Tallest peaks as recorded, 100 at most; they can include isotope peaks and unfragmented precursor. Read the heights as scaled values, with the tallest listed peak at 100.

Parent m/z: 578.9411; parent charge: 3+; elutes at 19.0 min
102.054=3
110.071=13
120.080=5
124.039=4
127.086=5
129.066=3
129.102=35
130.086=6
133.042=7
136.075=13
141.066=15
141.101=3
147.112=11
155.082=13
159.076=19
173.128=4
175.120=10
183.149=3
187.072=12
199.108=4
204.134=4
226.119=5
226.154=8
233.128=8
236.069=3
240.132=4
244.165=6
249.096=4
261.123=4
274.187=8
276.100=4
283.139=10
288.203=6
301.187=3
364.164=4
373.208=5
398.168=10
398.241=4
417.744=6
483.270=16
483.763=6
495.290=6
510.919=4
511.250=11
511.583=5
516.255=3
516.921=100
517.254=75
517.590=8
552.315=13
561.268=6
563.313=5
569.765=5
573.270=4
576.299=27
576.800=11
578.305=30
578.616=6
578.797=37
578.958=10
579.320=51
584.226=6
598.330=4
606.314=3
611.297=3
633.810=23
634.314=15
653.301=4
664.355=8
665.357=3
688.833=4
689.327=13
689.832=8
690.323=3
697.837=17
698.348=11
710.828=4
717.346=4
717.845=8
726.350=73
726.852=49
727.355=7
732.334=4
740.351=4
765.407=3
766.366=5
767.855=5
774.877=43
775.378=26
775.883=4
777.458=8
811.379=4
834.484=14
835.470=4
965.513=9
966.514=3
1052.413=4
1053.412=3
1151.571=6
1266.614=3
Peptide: GEPGQDGEMGPKGPPGPK
Estimated confidence: 99%
Formula: C73H115N21O26S; Precursor error: -1.6 ppm; Explained intensity: 66%; Backbone bonds with an ion: 14 of 17; Precursor neutral mass: 1733.801 Da
What each peak is: 516.921: y16³⁺ | 517.254: y16³⁺ isotope | 726.350: y15²⁺ | 726.852: y15²⁺ isotope | 774.877: y16²⁺ | 129.102: y1-H2O | 576.299: y12²⁺ | 775.378: y16²⁺ isotope | 633.810: y13²⁺ | 159.076: a2 | 697.837: y14²⁺ | 483.270: y10²⁺ | 634.314: y13²⁺ isotope | 834.484: y9 | 689.327: y14-NH3²⁺ | 552.315: y6 | 155.082: internal PG | 187.072: b2 | 147.112: y1 | 576.800: y12²⁺ isotope | 283.139: internal PGQ | 398.168: internal PGQD | 965.513: y10 | 689.832: y14-NH3²⁺ isotope | 717.845: y15-NH3²⁺ | 226.154: y2-H2O | 777.458: y8 | 517.590: y16³⁺ 2nd isotope | 727.355: y15²⁺ 2nd isotope | 244.165: y2 | 495.290: y5 | 130.086: y1-NH3 | 1151.571: y12 | 417.744: y9²⁺ | 584.226: b6 | 766.366: y16-NH3²⁺ | 127.086: internal PG-CO | 775.883: y16²⁺ 2nd isotope | 398.241: y4 | 688.833: y14-H2O²⁺ | 717.346: y15-H2O²⁺ | 573.270: precursor-NH3³⁺ | 1266.614: y13 | 102.054: immonium E | 301.187: y3 | 966.514: y10 isotope

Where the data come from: The sample: run type: standard. The technique used to fragment the peptides was HCD. Source: synthetic peptides.